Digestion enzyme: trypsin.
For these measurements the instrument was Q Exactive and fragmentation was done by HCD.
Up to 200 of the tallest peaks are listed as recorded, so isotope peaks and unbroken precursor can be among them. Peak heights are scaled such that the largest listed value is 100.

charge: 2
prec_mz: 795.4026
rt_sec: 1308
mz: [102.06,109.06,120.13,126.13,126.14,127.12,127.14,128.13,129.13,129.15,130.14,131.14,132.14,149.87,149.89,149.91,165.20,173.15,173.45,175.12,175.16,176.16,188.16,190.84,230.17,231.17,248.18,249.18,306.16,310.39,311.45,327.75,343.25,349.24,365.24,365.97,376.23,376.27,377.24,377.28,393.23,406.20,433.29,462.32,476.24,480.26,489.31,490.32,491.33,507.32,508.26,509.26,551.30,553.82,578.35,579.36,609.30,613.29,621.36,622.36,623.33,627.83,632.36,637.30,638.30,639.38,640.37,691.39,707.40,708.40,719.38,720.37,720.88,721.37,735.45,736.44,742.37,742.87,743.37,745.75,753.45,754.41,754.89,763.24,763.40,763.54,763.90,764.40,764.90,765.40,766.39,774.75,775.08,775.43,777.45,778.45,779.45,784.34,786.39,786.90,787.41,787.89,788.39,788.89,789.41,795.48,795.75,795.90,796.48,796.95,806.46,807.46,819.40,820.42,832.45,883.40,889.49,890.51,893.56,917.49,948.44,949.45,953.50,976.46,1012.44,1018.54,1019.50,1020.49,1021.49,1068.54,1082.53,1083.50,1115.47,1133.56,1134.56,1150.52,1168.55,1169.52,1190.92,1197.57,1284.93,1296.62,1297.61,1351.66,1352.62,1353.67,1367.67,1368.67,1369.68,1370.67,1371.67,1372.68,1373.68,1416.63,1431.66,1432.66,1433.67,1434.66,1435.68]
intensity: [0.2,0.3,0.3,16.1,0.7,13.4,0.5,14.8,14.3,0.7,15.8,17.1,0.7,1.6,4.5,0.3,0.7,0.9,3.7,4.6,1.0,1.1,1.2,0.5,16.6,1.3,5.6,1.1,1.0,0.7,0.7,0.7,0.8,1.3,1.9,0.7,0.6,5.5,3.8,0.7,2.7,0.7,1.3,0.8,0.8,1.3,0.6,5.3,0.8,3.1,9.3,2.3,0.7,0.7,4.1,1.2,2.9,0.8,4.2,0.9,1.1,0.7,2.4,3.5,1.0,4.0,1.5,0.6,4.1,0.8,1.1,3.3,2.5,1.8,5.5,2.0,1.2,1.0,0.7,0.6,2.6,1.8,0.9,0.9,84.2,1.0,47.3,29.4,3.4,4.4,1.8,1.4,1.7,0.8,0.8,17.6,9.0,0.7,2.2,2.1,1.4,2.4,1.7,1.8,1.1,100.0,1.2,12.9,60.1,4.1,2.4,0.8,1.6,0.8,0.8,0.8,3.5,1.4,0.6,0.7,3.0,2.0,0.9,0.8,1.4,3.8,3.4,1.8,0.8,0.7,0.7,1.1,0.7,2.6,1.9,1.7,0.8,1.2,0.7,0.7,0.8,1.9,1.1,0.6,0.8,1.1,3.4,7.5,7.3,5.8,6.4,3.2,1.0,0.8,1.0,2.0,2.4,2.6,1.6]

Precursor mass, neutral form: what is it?
Multiplying (m/z − 1.00728) by 2 gives a neutral mass of 1588.791 Da.

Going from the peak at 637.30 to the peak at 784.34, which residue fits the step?
A residue mass of 147.04, that of methionine (M) with oxidation, matches the observed gap of 147.04.

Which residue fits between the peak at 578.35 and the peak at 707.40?
Peak-to-peak difference 129.05; matches glutamate (E), residue mass 129.04.

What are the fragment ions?
ion	m/z
y1 +K[TMT6plex]	376.27
y2 +M	507.32
y3 +A	578.35
y4 +E	707.40
y5 +V	806.46
y6 +M[Oxidation]	953.50
y7 +E	1082.53
y8 +D	1197.57
b1 +[TMT6plex]-Y	393.23
b2 +D	508.26
b3 +E	637.30
b4 +M[Oxidation]	784.34
b5 +V	883.40
b6 +E	1012.44
b7 +A	1083.50
y7-CH4SO	1018.54
a1	365.24
a2	480.26
a3	609.30
precursor-CH4SO++	763.40
precursor-H2O++	786.39
tag ion	230.17
tag reporter	126.13
tag reporter	127.12
tag reporter	127.14
tag reporter	128.13
tag reporter	129.13
tag reporter	130.14
tag reporter	131.14
tag reporter iso1	132.14
tag ion iso1	231.17
b2 iso1	509.26
y3 iso1	579.36
y4 iso1	708.40
precursor-CH4SO++ iso1	763.90
precursor-CH4SO++ iso2	764.40
precursor-CH4SO++ iso3	764.90
precursor-H2O++ iso1	786.90
precursor-H2O++ iso2	787.41
y5 iso1	807.46

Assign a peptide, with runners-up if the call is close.
[TMT6plex]-YDEM[Oxidation]VEAMK[TMT6plex], probability 99%

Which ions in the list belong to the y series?
y1, y2, y3, y4, y5, y6, y7 and y8.

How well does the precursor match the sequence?
Expected m/z 795.4014; deviation +1.5 ppm.

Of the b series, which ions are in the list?
b1, b2, b3, b4, b5, b6 and b7.

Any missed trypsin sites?
Missed cleavages: none.